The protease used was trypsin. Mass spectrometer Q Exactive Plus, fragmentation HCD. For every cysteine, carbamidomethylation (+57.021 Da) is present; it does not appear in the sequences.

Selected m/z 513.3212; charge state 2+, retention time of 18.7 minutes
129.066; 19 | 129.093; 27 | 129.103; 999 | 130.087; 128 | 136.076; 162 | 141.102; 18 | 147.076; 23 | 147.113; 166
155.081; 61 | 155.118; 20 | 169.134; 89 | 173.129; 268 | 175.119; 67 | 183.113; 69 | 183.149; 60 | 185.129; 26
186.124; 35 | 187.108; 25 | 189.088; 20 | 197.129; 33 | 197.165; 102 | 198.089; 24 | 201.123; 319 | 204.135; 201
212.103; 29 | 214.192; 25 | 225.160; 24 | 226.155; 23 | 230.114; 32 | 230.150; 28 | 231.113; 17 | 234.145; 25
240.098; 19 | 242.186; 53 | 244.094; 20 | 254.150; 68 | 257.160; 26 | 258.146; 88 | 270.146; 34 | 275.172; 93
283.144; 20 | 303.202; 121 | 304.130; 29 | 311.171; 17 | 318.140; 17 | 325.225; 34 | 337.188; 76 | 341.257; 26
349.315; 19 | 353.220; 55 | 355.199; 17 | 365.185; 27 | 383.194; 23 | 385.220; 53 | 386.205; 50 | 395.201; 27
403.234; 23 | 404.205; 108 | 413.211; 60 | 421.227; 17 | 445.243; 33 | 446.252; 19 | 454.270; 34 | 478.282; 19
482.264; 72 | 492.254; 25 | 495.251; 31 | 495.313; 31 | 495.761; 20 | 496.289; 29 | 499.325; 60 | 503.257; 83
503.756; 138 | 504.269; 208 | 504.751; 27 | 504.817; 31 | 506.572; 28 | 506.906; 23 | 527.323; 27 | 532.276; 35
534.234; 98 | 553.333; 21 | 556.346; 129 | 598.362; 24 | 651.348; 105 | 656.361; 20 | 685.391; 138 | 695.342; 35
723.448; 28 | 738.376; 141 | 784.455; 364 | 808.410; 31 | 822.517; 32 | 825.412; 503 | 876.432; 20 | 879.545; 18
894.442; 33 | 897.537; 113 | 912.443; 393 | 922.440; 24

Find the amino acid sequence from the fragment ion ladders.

With m/z 513.3212 and charge 2+, the precursor has a neutral mass of 1024.628 Da.

y series, C-terminal residue first, counted from water plus a proton (19.018):
y1 147.113: +128.095 = K
y2 204.135: +57.022 = G
y3 303.202: +99.067 = V
y5 499.325: +196.123 = a gap that fits P + V (order open)
y6 556.346: +57.021 = G
y7 685.391: +129.045 = E
y8 784.455: +99.064 = V
y9 897.537: +113.082 = L/I
The gap from the last y ion to the whole peptide (MH+) is 128.10, which corresponds to K

b ions in order from the N-terminus, measured from a proton (1.007):
b2 242.186: +241.179 = a gap that fits K + L/I (order open)
b3 341.257: +99.071 = V
b? 527.323: +186.066 = a gap that fits W, or A + D, or E + G (order open)
b? 723.448: +196.125 = a gap that fits P + V (order open)
b? 822.517: +99.069 = V
b? 879.545: +57.028 = G
From: last b ion; to: whole peptide (MH+ - H2O); difference: 128.08 = K

From these steps alone: KLVEG<gap 196.125>VGK. Leu and Ile weigh the same, so both are written L.

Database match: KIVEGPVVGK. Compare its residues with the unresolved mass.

PV weighs 196.121, for the gap of 196.125.
The peptide's calculated mass is 1024.628 Da.

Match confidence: high
Explained peaks:
129.103 y1-H2O
784.455 y8
204.135 y2
147.113 y1
685.391 y7
556.346 y6
130.087 y1-NH3
303.202 y3
897.537 y9
254.150 int GPV
499.325 y5
353.220 b7-H2O++
242.186 b2
186.124 y2-H2O
822.517 b8
504.817 prec-NH3++
723.448 b7
527.323 b5
341.257 b3
214.192 a2
187.108 y2-NH3
225.160 b2-NH3
383.194 int VEGP
879.545 b9
Probably co-isolated: ISSSFTQQK (2+, m/z 513.27): b2 201.123, y2 275.172, y5 651.348, y6 738.376, y7 825.412, y8 912.443